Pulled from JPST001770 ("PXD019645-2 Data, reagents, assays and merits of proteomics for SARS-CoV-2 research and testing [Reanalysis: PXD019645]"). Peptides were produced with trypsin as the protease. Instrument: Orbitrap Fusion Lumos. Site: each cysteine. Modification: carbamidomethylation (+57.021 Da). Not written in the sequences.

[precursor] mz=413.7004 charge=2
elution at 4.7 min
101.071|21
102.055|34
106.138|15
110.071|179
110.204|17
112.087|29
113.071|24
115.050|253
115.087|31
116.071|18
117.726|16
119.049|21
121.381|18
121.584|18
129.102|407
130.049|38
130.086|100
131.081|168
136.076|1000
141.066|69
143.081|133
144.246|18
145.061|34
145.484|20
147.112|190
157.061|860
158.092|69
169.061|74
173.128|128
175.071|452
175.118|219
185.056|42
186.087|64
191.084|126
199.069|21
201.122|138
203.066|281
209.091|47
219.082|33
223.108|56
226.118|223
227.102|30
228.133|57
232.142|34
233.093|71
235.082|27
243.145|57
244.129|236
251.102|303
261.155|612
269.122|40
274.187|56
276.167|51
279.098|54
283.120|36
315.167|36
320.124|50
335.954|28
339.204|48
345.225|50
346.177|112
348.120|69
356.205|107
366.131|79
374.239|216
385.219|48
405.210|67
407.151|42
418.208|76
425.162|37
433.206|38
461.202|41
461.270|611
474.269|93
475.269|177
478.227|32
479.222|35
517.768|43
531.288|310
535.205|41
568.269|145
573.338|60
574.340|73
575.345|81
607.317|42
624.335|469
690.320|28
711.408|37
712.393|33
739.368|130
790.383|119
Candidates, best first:
* SDYSLNK: almost certain, 99%
Mods: none
Monoisotopic mass: 825.3868 Da
Mass error: -0.7 ppm
Bonds covered: 6 of 6
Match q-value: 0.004
Assigned peaks: 129.10: y1-H2O, 130.09: y1-NH3, 136.08: imm Y, 147.11: y1, 173.13: internal-SL-CO, 175.07: a2, 185.06: b2-H2O, 201.12: internal-SL, 203.07: b2, 223.11: internal-YS-CO, 228.13: internal-LN, 233.09: internal-YS-H2O, 243.15: y2-H2O, 244.13: y2-NH3, 251.10: internal-YS, 261.16: y2, 279.10: internal-DY, 315.17: internal-SLN, 348.12: b3-H2O, 366.13: b3, 374.24: y3, 461.27: y4, 478.23: internal-YSLN, 624.34: y5, 739.37: y6